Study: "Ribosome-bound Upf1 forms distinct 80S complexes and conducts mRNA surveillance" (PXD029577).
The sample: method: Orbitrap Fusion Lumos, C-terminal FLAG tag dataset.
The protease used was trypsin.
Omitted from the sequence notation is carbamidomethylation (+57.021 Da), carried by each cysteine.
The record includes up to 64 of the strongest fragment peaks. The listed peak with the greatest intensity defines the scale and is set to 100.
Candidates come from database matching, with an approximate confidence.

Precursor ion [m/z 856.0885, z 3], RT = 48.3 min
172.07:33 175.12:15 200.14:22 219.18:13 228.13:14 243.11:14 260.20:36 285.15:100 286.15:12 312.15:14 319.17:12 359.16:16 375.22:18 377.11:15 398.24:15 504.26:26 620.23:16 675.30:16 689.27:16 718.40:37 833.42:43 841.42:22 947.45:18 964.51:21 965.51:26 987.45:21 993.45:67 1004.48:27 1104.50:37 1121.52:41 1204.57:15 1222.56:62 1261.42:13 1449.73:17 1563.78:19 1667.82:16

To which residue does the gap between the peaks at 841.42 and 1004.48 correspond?
The gap comes to 163.06. The residue that fits is tyrosine (Y), residue mass 163.06.

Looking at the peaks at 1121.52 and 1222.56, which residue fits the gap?
Gap: 101.04 | Match: threonine (T) | Residue mass: 101.05

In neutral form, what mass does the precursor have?
Neutral mass = 3 × (m/z − 1.00728) = 2565.244 Da.

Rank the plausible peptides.
NGLLSNNQYINLTQCDTLEDLK
Conf.: confident, 99%

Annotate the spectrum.
172.07 [b2]; 200.14 [internal-IN-CO]; 228.13 [internal-IN]; 243.11 [internal-NQ]; 260.20 [y2]; 285.15 [b3]; 375.22 [y3]; 377.11 [internal-CDT]; 398.24 [b4]; 504.26 [y4]; 718.40 [y6]; 833.42 [y7]; 841.42 [b8]; 987.45 [b9-NH3]; 993.45 [y8]; 1004.48 [b9]; 1104.50 [y9-NH3]; 1121.52 [y9]; 1222.56 [y10]

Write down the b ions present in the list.
b2, b3, b4, b8 and b9.

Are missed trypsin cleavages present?
No site was missed.

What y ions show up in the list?
y2, y3, y4, y6, y7, y8, y9 and y10.

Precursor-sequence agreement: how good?
Computed m/z 856.0866, giving +2.2 ppm error.